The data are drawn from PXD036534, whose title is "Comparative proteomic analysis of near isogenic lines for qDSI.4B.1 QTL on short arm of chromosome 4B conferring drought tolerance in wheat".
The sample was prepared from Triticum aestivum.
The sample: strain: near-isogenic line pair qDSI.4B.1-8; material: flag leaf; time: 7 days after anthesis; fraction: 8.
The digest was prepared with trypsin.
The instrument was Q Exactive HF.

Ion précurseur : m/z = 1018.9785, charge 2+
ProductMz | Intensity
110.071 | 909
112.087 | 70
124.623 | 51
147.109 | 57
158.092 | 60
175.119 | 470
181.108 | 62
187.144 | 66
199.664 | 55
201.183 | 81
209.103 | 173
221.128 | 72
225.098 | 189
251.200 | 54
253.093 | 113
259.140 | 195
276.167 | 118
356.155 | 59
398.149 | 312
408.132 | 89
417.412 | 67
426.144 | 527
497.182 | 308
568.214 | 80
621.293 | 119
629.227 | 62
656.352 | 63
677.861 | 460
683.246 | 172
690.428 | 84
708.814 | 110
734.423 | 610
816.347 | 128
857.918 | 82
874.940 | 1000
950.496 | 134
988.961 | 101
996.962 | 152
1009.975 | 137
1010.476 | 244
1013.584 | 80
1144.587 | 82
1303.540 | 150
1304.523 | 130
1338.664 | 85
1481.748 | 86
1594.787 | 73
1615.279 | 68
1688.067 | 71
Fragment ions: 175.119 is y(1) +R, 276.167 is y(2) +T, 734.423 is y(6), 950.496 is y(8) +TD, 677.861 is y(11)++ +TFR, 874.940 is y(15)++, 426.144 is b(3) +[Acetyl]-MDH, 497.182 is b(4) +A, 568.214 is b(5) +A, 683.246 is b(6) +D, 1303.540 is b(11), 708.814 is b(12)++ +L, 158.092 is y(1)-NH3, 259.140 is y(2)-NH3, 1594.787 is y(14)-NH3, 408.132 is b(3)-H2O, 816.347 is b(14)-NH3++, 398.149 is a(3), 1009.975 is p-H2O++, 1010.476 is p-NH3++, 181.108 is int(HA-CO), 209.103 is int(HA), 225.098 is int(DH-CO), 253.093 is int(DH), 110.071 is imm. H, 112.087 is imm. R-NH3
Suggested sequence: [Acetyl]-MDHAADTFRTDLMTITR [99%]
Modifications: acetylation on the N-terminus; Mass error: -1.5 ppm; Explained intensity: 79%; Bond coverage: 10 of 16; Order taken from the database: M1-D2, T7-R9, T10-D11, M13-I15